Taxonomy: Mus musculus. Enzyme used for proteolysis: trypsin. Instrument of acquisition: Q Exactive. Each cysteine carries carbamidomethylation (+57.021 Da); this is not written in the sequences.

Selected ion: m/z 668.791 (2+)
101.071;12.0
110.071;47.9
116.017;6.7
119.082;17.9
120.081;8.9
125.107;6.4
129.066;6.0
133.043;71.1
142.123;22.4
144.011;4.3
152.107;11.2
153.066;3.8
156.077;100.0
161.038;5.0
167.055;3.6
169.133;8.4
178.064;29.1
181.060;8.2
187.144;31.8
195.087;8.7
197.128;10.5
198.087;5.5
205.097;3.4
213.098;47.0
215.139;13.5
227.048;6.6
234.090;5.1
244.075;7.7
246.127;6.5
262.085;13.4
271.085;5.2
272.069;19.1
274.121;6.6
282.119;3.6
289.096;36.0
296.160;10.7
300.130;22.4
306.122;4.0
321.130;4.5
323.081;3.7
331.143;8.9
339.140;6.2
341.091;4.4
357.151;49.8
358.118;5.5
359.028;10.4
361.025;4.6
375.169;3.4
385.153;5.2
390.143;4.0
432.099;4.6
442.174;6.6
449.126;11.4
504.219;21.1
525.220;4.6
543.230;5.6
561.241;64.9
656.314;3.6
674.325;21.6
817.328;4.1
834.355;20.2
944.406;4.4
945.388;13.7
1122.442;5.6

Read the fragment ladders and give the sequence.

Precursor neutral mass is 1335.567 Da (m/z 668.791, charge state 2+).

y ladder from the C-terminus, baseline water + proton = 19.018:
y1 156.077: +137.059 = H
y2 213.098: +57.021 = G
y3 300.130: +87.032 = S
y4 357.151: +57.021 = G
y5 504.219: +147.068 = F
y6 561.241: +57.022 = G
y7 674.325: +113.084 = L/I
y8 834.355: +160.030 = C(+57.02)
y10 1122.442: +288.087 = a gap that may be C(+57.02) + Q (this step gives no order)
From: last y ion; to: whole peptide (MH+); difference: 214.13 = a gap that may be L/I + T (this step gives no order)

b series, reading in from the N-terminus, initial value a proton (1.007):
b2 215.139: +214.132 = a gap that may be L/I + T (this step gives no order)
b3 375.169: +160.030 = C(+57.02)

From b 375.169, y 834.355 and the neutral mass: 128.06 = Q

Putting the steps together: <214.132>CQCLGFGSGH. This is not a full sequence. Each L may be isoleucine.

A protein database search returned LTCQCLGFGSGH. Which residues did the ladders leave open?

LT weighs 214.132, for the gap of 214.132.
Its calculated mass is 1335.570 Da, and the precursor gives 1335.567.

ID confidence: 99%
Fragment ions: 101.071 [immonium Q] | 110.071 [immonium H] | 120.081 [immonium F] | 133.043 [immonium C(cam)] | 156.077 [y1] | 187.144 [a2] | 195.087 [y2-H2O] | 197.128 [b2-H2O] | 205.097 [int. GF] | 213.098 [y2] | 215.139 [b2] | 234.090 [int. TC-CO] | 244.075 [int. TC-H2O] | 246.127 [int. CL-CO] | 262.085 [int. TC] | 274.121 [int. CL] | 282.119 [y3-H2O] | 289.096 [int. CQ] | 300.130 [y3] | 331.143 [int. CLG] | 339.140 [y4-H2O] | 357.151 [y4] | 375.169 [b3] | 390.143 [int. TCQ] | 449.126 [int. CQC] | 504.219 [y5] | 543.230 [y6-H2O] | 561.241 [y6] | 656.314 [y7-H2O] | 674.325 [y7] | 834.355 [y8] | 944.406 [y9-H2O] | 945.388 [y9-NH3] | 1122.442 [y10]